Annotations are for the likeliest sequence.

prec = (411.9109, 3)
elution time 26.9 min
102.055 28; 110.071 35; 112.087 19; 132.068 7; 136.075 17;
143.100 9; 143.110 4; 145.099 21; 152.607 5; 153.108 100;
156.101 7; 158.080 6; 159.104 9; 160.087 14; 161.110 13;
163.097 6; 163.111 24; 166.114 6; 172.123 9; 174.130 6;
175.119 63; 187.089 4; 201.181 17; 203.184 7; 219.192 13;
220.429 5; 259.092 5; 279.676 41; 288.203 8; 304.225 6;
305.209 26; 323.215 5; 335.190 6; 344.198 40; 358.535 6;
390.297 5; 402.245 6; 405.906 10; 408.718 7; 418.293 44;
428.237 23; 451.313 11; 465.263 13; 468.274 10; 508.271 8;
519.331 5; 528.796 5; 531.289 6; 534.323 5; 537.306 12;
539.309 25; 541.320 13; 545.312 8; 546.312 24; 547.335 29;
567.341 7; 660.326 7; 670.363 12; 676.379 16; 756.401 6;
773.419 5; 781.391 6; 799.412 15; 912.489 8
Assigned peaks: E immonium 102.055; R-NH3 immonium 112.087; y2++ 166.114; y1+ 175.119; y4++ 279.676; whole tag 305.209; y5-H2O++ 335.190; y5++ 344.198; a1+ 390.297; p-H2O+++ 405.906; y6++ 408.718; b1+ 418.293; y3-NH3+ 428.237; y4-NH3+ 541.320; b2+ 547.335; y5-NH3+ 670.363; b3+ 676.379; y6-NH3+ 799.412
Possible peptides:
#1 [iTRAQ8plex]-IEELNRR - high, 98%
Theoretical neutral mass: 1232.7144 Da | Explained intensity: 43% | Cleavages seen: 5 of 6 | Source protein: Lamin Dm0 (C7M84_010973, A0A3R7Q7T6) | Location: 156-162 | Measured neutral mass: 1232.711 Da

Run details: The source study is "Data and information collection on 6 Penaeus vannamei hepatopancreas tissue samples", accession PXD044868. Biological source: Penaeus vannamei. Digestion of the proteins employed trypsin. The mass spectrometer used for acquisition was Q Exactive HF.